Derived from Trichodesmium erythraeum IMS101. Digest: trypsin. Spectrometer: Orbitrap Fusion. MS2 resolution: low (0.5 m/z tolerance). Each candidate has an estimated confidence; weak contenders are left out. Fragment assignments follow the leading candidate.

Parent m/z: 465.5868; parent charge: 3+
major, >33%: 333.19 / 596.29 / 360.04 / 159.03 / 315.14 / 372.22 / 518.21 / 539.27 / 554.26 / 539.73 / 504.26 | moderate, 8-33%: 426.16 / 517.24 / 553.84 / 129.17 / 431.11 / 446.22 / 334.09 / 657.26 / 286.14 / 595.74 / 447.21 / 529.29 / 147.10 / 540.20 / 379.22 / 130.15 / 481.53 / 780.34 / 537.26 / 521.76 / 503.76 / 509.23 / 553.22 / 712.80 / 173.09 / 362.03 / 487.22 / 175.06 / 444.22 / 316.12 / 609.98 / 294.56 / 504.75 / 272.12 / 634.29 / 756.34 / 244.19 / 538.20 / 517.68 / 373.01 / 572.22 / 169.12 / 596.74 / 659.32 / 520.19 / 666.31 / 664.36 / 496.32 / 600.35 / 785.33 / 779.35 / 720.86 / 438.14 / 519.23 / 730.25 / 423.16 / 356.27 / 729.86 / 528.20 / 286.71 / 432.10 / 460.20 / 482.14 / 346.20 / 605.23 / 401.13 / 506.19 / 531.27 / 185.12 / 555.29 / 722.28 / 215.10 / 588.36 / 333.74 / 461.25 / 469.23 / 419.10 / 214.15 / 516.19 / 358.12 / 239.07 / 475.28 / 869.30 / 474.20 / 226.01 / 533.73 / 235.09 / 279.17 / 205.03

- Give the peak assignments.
  y1 (147.10), y2 (333.19), y3 (446.22), y4 (517.24), y5 (664.36), y6 (779.35), b3 (372.22), b4 (469.23), b8++ (475.28), y2-H2O (315.14), immonium W (159.03)

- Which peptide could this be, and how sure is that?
  KKDPFDFALWK
Certainty: confident
Lower-ranked matches: none close

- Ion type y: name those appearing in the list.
  y1, y2, y3, y4, y5 and y6.